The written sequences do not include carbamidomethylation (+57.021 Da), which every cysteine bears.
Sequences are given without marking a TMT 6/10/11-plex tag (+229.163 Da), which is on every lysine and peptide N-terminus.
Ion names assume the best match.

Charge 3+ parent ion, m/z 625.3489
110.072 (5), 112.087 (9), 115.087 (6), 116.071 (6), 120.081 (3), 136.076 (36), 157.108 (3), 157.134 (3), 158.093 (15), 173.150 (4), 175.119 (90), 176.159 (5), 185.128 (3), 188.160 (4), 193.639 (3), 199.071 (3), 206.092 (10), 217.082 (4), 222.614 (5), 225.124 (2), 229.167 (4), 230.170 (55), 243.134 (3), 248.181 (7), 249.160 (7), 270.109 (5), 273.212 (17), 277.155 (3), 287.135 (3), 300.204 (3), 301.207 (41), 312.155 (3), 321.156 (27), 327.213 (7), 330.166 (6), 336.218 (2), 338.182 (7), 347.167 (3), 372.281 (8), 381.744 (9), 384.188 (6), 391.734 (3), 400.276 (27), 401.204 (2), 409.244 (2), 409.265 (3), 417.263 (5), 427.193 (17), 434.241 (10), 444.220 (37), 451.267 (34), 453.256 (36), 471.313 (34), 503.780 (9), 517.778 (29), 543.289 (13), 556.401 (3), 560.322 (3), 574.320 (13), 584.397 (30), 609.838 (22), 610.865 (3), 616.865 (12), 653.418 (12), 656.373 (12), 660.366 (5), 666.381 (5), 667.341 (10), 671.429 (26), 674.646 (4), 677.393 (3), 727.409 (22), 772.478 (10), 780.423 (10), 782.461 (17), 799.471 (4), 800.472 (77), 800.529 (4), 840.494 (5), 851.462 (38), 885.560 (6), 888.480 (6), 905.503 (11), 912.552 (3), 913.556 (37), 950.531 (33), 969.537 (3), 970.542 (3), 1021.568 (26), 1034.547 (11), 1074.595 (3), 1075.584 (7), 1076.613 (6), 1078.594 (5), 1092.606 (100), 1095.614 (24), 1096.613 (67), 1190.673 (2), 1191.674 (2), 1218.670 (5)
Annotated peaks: 112.087: Imm-R-NH3; 136.076: Imm-Y; 157.108: y1-H2O; 158.093: y1-NH3; 175.119: y1; 193.639: b1++; 222.614: y4++; 230.170: intact tag; 270.109: internal PGD; 347.167: y3; 427.193: y4-NH3; 444.220: y4; 453.256: b6++; 517.778: b7++; 543.289: y5; 574.320: b8++; 609.838: b9++; 656.373: y6; 660.366: b4-NH3; 666.381: b10++; 677.393: b4; 727.409: y7; 840.494: y8; 888.480: b6-NH3; 905.503: b6; 969.537: y9; 970.542: y9 isotope; 1034.547: b7; 1190.673: a9; 1191.674: a9 isotope; 1218.670: b9
Suggested sequence: RAYGIDEIALVPGDR (almost certain)
Modifications: only the fixed ones
Molecular formula: C80[13C]4H137N22[15N]O25
Calculated mass: 1873.0261 Da
Error: -0.6 ppm
Share of listed intensity explained: 35%
Bonds covered: 10 of 14
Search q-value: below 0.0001
Observed mass: 1873.025 Da
Probable co-eluting peptide: AVALSELYR/2 at m/z 625.87, with 338.182: y2; 400.276: b2; 451.267: y3; 471.313: b3; 584.397: b4; 667.341: y5; 671.429: b5; 780.423: y6; 800.472: b6; 851.462: y7; 913.556: b7; 950.531: y8; 1076.613: b8

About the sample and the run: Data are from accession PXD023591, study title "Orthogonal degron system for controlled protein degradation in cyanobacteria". Sample from Synechococcus elongatus PCC 7942 = FACHB-805. Conditions of this sample: strain: PCC 7942; method: TMT labelling, nanoLC-MS/MS Q Exactive HF-X, HCD DDA; mixed conditions: uninduced, 2 h induced, 4 h induced degron system (3 replicates each). The sample was digested using trypsin.